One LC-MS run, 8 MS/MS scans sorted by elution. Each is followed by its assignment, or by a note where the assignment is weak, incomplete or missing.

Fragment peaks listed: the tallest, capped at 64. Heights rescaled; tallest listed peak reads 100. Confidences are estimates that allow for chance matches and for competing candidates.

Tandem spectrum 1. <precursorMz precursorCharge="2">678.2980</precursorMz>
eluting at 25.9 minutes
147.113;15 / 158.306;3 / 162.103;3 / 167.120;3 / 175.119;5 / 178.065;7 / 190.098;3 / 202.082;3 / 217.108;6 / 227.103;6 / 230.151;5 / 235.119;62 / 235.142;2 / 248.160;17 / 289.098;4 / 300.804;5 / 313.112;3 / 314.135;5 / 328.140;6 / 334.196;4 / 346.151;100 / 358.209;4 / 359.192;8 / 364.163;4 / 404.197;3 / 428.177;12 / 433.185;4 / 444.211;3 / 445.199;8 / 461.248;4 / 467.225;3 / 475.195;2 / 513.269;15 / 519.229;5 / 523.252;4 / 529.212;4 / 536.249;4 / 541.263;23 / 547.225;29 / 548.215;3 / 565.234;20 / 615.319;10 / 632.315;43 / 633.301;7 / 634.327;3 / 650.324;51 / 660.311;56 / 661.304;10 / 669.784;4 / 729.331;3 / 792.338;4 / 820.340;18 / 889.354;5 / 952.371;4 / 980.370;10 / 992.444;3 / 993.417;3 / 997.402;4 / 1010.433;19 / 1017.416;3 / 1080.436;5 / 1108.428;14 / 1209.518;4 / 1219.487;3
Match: unidentified

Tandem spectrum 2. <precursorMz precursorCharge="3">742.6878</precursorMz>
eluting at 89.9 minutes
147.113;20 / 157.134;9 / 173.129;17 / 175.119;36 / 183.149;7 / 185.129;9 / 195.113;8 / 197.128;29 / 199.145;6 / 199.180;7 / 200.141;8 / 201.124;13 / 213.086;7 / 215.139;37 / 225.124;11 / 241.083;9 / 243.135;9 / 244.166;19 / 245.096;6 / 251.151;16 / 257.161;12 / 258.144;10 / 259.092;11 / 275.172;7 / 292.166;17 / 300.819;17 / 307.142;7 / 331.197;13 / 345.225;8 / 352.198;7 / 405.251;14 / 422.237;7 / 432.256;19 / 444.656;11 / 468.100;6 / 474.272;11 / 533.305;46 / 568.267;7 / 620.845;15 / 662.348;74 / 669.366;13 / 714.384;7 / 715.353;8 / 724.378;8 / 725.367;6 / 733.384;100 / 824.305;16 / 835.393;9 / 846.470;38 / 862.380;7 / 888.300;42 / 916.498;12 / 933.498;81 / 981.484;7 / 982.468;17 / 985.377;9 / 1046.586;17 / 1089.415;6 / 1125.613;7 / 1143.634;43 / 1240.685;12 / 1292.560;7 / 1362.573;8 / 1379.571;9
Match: YKEC[+57.0215]C[+57.0215]M[+15.9949]PPPLSLAETSAVR isolated at M+1 (confidence 0.99)
Interpreted peaks:
| m/z | ion |
|---|---|
| 175.119 | y1 +R |
| 345.225 | y3 +AV |
| 432.256 | y4 +S |
| 533.305 | y5 +T |
| 662.348 | y6 +E |
| 733.384 | y7 +A |
| 846.470 | y8 +L |
| 933.498 | y9 +S |
| 1046.586 | y10 +L |
| 1143.634 | y11 +P |
| 1240.685 | y12 +P |
| 620.845 | y12++ |
| 669.366 | y13++ +P |
| 292.166 | b2 +YK |
| 888.300 | b6 |
| 444.656 | b6++ |
| 1292.560 | b10 |
| 1379.571 | b11 +S |
| 257.161 | y2-NH3 |
| 1125.613 | y11-H2O |
| 824.305 | b6-CH4SO |
| 1362.573 | b11-NH3 |
| 157.134 | int LA-CO |
| 173.129 | int LS-CO |
| 185.129 | int LA |
| 195.113 | int PP |
| 201.124 | int LS |
| 245.096 | int M[+15.9949]P |
| 258.144 | int KE |
| 405.251 | int PPPL |

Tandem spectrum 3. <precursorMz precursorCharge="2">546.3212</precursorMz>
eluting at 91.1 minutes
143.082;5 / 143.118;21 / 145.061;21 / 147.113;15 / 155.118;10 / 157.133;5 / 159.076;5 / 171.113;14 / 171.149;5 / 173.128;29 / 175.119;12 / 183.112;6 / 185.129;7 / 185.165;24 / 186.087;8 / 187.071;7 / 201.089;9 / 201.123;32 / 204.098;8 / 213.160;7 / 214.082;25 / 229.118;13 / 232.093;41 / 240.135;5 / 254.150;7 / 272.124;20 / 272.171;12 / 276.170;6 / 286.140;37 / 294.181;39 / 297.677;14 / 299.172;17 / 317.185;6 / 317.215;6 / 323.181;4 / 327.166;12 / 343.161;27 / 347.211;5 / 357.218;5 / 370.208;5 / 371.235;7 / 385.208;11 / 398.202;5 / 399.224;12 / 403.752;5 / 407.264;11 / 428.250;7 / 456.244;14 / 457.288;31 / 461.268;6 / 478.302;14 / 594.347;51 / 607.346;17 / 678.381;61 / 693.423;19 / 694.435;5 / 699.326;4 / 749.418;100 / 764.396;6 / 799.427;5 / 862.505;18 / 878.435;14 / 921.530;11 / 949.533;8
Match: GLDLVHGKPR (confidence 0.99)
Interpreted peaks:
| m/z | ion |
|---|---|
| 175.119 | y1 +R |
| 272.171 | y2 +P |
| 457.288 | y4 +GK |
| 594.347 | y5 +H |
| 297.677 | y5++ |
| 347.211 | y6++ +V |
| 403.752 | y7++ +L |
| 921.530 | y8 +D |
| 461.268 | y8++ |
| 171.113 | b2 +GL |
| 286.140 | b3 +D |
| 399.224 | b4 +L |
| 143.118 | a2 |
| 323.181 | int HGK |

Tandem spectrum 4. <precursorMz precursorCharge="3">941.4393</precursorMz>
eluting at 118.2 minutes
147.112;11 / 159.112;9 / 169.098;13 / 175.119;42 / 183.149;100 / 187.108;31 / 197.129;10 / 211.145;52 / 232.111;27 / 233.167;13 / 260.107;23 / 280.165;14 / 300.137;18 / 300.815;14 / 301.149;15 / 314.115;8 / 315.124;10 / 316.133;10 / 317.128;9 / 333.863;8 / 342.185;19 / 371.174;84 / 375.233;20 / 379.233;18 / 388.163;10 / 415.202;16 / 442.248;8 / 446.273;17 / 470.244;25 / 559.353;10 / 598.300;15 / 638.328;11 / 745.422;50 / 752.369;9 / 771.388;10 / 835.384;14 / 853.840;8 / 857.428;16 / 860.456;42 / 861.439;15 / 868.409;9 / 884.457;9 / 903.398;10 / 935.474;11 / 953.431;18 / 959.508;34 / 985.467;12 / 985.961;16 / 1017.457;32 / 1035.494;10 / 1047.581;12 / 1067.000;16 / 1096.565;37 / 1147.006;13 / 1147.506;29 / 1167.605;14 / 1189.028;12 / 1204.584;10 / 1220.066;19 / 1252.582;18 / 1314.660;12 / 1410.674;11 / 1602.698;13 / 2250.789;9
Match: VSMPIC[+57.0215]VGATAMQC[+57.0215]M[+15.9949]AHVDGELATVR isolated at M+2 (confidence 0.80); VSMPIC[+57.0215]VGATAM[+15.9949]QC[+57.0215]MAHVDGELATVR isolated at M+2 (confidence 0.15)
Interpreted peaks (best match):
| m/z | ion |
|---|---|
| 175.119 | y1 +R |
| 375.233 | y3 +TV |
| 446.273 | y4 +A |
| 559.353 | y5 +L |
| 745.422 | y7 +GE |
| 860.456 | y8 +D |
| 959.508 | y9 +V |
| 1096.565 | y10 +H |
| 1167.605 | y11 +A |
| 1314.660 | y12 +M[+15.9949] |
| 953.431 | y17++ |
| 1017.457 | y19++ +GA |
| 1067.000 | y20++ +V |
| 1147.006 | y21++ +C[+57.0215] |
| 187.108 | b2 +VS |
| 415.202 | b4 +MP |
| 1410.674 | y13-CH4SO |
| 985.467 | y19-CH4SO++ |
| 169.098 | b2-H2O |
| 300.137 | b3-H2O |
| 159.112 | a2 |
| 301.149 | int GATA |
| 316.133 | int SMP |
| 317.128 | int C[+57.0215]VG |
| 342.185 | int MPI |
| 371.174 | int PIC[+57.0215] |
| 388.163 | int C[+57.0215]VGA |
| 470.244 | int PIC[+57.0215]V |
| 598.300 | int PIC[+57.0215]VGA |
| 985.961 | y19-CH4SO++ M+1 |
| 1147.506 | y21++ M+1 |

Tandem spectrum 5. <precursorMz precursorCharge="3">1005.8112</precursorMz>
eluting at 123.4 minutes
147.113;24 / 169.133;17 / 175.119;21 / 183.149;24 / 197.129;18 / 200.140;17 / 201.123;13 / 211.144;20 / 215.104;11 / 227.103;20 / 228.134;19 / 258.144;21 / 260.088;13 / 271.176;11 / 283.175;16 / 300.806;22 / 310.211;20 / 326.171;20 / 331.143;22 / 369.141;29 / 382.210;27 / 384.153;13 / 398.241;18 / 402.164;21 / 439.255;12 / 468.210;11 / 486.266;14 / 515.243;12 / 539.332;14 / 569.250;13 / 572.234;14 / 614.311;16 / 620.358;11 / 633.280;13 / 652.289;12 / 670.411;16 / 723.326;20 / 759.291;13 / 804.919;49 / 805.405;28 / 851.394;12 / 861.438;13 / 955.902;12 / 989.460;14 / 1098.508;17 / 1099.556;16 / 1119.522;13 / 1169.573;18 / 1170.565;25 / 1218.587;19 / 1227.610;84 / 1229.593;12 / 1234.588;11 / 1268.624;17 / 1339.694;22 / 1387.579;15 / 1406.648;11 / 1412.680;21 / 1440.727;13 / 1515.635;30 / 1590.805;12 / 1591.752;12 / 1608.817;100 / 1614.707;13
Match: VDTGMEGSWC[+57.0215]GLIPVGQPC[+57.0215]NHVTTTGLK isolated at M+1 (confidence 0.90)
Interpreted peaks:
| m/z | ion |
|---|---|
| 147.113 | y1 +K |
| 620.358 | y6 |
| 1227.610 | y11 |
| 614.311 | y11++ |
| 1412.680 | y13 +GQ |
| 1608.817 | y15 +PV |
| 804.919 | y15++ |
| 861.438 | y16++ +I |
| 215.104 | b2 +VD |
| 201.123 | y4-NH3++ |
| 1590.805 | y15-H2O |
| 759.291 | b8-H2O |
| 310.211 | int IPV |
| 331.143 | int GSW |
| 382.210 | int PVGQ |

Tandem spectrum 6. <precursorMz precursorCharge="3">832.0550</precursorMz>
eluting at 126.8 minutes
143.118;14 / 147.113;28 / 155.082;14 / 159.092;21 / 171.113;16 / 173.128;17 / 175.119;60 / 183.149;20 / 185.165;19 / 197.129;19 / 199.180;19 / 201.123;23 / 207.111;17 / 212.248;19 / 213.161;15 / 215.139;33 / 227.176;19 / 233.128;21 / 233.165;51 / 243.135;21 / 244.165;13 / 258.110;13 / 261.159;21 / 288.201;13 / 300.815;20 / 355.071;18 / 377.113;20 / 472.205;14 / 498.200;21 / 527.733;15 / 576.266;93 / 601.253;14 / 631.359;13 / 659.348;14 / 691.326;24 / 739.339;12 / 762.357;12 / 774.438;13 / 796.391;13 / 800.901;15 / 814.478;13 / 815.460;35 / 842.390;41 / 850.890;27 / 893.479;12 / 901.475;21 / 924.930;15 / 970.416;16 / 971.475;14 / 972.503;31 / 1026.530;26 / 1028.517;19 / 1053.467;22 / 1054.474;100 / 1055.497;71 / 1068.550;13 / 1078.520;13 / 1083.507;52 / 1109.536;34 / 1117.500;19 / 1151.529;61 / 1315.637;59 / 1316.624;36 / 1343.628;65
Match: LFQEEFPGIPYPPDAAVEC[+57.0215]HR plus a sodium ion in place of a proton (+21.982 Da), site not determined (confidence 0.90)
Interpreted peaks:
| m/z | ion |
|---|---|
| 175.119 | y1 +R |
| 472.205 | y3 +C[+57.0215]H |
| 601.253 | y4 +E |
| 842.390 | y7 +AAV |
| 1054.474 | y9 +PD |
| 527.733 | y9++ |
| 1151.529 | y10 +P |
| 576.266 | y10++ |
| 1053.467 | y18++ |
| 1117.500 | y19++ +Q |
| 261.159 | b2 +LF |
| 970.416 | b8 |
| 1083.507 | b9 +I |
| 1343.628 | b11 +PY |
| 233.165 | a2 |
| 1315.637 | a11 |

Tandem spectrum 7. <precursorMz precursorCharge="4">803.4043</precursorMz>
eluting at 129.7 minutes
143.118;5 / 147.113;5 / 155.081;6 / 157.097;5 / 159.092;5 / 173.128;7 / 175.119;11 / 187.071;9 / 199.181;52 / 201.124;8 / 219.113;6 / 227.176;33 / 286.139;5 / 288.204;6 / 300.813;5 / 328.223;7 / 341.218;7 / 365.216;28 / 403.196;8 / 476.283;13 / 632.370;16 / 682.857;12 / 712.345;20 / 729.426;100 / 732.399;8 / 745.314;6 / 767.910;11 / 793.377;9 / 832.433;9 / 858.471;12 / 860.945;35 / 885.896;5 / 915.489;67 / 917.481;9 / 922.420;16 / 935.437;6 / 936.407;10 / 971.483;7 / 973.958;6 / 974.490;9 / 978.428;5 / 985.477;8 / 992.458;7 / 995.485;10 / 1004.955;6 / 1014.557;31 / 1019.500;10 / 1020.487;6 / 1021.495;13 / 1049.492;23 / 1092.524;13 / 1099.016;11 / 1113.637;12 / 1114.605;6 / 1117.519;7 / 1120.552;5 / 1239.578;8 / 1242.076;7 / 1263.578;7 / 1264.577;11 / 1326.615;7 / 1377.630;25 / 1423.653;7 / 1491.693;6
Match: not identified

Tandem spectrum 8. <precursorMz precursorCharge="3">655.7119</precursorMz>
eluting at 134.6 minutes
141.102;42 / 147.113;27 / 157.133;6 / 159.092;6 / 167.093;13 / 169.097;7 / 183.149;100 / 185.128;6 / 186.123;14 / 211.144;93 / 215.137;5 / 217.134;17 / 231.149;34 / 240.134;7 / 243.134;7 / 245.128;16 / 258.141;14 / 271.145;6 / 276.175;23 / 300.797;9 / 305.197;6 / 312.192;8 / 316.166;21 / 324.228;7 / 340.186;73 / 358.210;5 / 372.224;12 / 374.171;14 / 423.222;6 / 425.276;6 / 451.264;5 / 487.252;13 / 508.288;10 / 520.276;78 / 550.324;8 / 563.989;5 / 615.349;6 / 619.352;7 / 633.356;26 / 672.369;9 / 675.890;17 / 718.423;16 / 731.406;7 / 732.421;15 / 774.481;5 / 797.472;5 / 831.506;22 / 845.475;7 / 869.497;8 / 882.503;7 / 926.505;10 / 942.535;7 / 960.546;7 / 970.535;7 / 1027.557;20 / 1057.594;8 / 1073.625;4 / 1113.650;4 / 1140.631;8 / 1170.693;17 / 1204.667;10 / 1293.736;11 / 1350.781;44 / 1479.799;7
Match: KFPLEPLITH[+57.0215]VLPFEK (confidence 0.75)
Interpreted peaks:
| m/z | ion |
|---|---|
| 147.113 | y1 +K |
| 423.222 | y3 +FE |
| 520.276 | y4 +P |
| 633.356 | y5 +L |
| 732.421 | y6 +V |
| 926.505 | y7 +H[+57.0215] |
| 1027.557 | y8 +T |
| 1140.631 | y9 +I |
| 1350.781 | y11 +PL |
| 675.890 | y11++ |
| 1479.799 | y12 +E |
| 563.989 | y14+++ +PL |
| 276.175 | b2 +KF |
| 615.349 | b5 +PLE |
| 845.475 | b14++ |
| 258.141 | y2-H2O |
| 358.210 | y6-NH3++ |
| 731.406 | y12-H2O++ |
| 324.228 | int PLI |
| 340.186 | int PLE |
| 374.171 | int PFE |
| 425.276 | int PLIT |
| 487.252 | int FPLE |
| 508.288 | int ITH[+57.0215]V |
| 550.324 | int PLEPL |
| 619.352 | int PLITH[+57.0215] |
| 718.423 | int PLITH[+57.0215]V |

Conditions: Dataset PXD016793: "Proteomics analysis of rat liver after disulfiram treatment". Species sampled: Rattus norvegicus. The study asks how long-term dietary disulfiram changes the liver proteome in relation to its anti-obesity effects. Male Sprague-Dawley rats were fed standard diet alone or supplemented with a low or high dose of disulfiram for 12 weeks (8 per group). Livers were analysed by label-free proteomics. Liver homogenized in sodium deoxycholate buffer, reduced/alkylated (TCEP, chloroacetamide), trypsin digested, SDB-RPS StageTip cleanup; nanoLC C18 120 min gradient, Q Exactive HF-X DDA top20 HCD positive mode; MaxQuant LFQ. Conditions of this sample: strain: Sprague-Dawley; material: liver; treatment: disulfiram; dose: 100 mg/kg body weight; medium: standard diet; time: 12 weeks. Protein digestion was performed with trypsin. Which fragmentation method? HCD.